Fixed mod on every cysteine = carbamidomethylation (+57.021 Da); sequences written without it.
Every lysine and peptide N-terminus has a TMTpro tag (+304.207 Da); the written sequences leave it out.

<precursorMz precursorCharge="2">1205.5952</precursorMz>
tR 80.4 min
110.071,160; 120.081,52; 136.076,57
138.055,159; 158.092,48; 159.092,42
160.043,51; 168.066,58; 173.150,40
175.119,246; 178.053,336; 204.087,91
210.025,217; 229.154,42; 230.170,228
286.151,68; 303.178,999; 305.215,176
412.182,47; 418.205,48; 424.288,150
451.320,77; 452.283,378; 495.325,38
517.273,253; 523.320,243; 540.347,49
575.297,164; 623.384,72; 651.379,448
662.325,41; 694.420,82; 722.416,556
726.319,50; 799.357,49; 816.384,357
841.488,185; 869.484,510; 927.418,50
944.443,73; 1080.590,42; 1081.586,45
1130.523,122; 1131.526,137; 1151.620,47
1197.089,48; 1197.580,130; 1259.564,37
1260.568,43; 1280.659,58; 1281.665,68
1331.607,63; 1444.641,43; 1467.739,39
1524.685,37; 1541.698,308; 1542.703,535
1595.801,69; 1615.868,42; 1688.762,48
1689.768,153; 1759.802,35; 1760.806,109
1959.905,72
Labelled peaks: y1 +R 175.119 | y2 +Q 303.178 | y3 +D 418.205 | y4 +V 517.273 | y7 +PSD 816.384 | y8 +Q 944.443 | y9 +W 1130.523 | y10 +E 1259.564 | y12 +NA 1444.641 | y13 +P 1541.698 | y14 +F 1688.762 | y15 +A 1759.802 | b1 +F 452.283 | b2 +A 523.320 | b3 +Q 651.379 | b4 +A 722.416 | b5 +F 869.484 | b8 +PNA 1151.620 | b9 +E 1280.659 | y1-NH3 158.092 | y2-NH3 286.151 | y7-NH3 799.357 | y8-NH3 927.418 | y13-NH3 1524.685 | a1 424.288 | a2 495.325 | a3 623.384 | a4 694.420 | a5 841.488 | precursor-NH3^2 1197.089 | internal-PNAE 412.182 | internal-PNAEWQ 726.319 | imm(F) 120.081 | imm(W) 159.092 | tag ion 305.215 | y9 M+1 1131.526 | y10 M+1 1260.568 | b9 M+1 1281.665 | y13 M+1 1542.703
Best candidate: FAQAFPNAEWQPSDVDQR [near certain, 99%]
Mods: only the fixed ones | Molecular formula: C102[13C]7H157N27[15N]2O33 | Intensity explained: 73% | Species: Mus musculus | Precursor neutral mass: 2409.176 Da | Termini: one end was not made by the enzyme

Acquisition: Organisms in this study: Acyrthosiphon pisum and Mus musculus. Conditions of this sample: material: tissue membrane protein fraction (pooled TMT mix of six tissues); tmt channels: kidney, heart, brain, liver, brown adipose tissue, white adipose tissue (2 replicates each), tissue mixture; extract: SDC-ACE enriched de-palmitoylated peptides; method: TMTpro labelling, high pH RP fractionation, Orbitrap Exploris 480, HCD; fraction: high pH fraction 04. Proteolysis was carried out with trypsin. Fragmentation | HCD.